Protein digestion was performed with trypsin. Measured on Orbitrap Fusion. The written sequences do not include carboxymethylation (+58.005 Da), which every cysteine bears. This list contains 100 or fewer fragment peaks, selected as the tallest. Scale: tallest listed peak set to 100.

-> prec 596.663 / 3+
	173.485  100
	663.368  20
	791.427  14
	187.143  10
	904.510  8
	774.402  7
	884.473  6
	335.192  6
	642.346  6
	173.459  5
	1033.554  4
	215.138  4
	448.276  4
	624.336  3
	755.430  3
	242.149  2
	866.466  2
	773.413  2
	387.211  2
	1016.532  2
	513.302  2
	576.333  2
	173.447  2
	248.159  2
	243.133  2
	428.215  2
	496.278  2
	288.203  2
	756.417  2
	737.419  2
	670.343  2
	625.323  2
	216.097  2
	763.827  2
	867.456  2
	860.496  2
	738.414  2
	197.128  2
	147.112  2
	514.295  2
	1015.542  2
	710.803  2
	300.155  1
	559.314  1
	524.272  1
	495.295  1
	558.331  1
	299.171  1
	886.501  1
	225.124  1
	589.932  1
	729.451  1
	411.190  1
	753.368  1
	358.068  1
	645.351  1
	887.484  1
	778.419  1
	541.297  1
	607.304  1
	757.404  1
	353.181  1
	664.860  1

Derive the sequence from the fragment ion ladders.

The neutral mass of the precursor (m/z 596.663, 3+) is 1786.967 Da.

Reading from the C-terminal end, the y series starts at water plus a proton (19.018):
y1 147.112: +128.094 = K
y2 248.159: +101.047 = T
y3 335.192: +87.033 = S
y4 448.276: +113.084 = L/I
y5 576.333: +128.057 = Q
y6 663.368: +87.035 = S
y7 791.427: +128.059 = Q
y8 904.510: +113.083 = L/I
y9 1033.554: +129.044 = E
Remaining mass between the last y ion and MH+: 754.42 = residues not identified by this step

Take a proton (1.007) as the start and read the b series from the N-terminus:
b2 215.138: +214.131 = possibly L/I + T
b? 513.302: +298.164 = residues not identified by this step
b? 642.346: +129.044 = E
b? 755.430: +113.084 = L/I
b? 884.473: +129.043 = E

Reading, N- to C-terminus: [214.131][298.164]ELELQSQLSTK (unresolved stretches are given as masses). L stands for leucine or isoleucine, which have the same mass.

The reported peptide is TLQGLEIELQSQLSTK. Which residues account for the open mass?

214.131 Da is TL, whose residues add up to 214.132.
298.164 Da is QGL, whose residues add up to 298.164.
The peptide's calculated mass is 1786.968 Da.

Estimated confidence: 0.99
Fragment assignments:
663.368 y_6
791.427 y_7
187.143 a_2
904.510 y_8
774.402 y_7-NH3
884.473 b_8
335.192 y_3
642.346 b_6
1033.554 y_9
215.138 b_2
448.276 y_4
624.336 b_6-H2O
755.430 b_7
242.149 internal LQ
866.466 b_8-H2O
773.413 y_7-H2O
387.211 y_7-H2O++
1016.532 y_9-NH3
513.302 b_5
576.333 y_5
248.159 y_2
243.133 internal LE
428.215 internal QGLE
496.278 b_5-NH3
737.419 b_7-H2O
625.323 b_6-NH3
216.097 internal QS
197.128 b_2-H2O
147.112 y_1
1015.542 y_9-H2O
300.155 internal GLE
559.314 y_5-NH3
495.295 b_5-H2O
299.171 internal LQG
886.501 y_8-H2O
225.124 internal LE-H2O
645.351 y_6-H2O
887.484 y_8-NH3
778.419 y_14-H2O++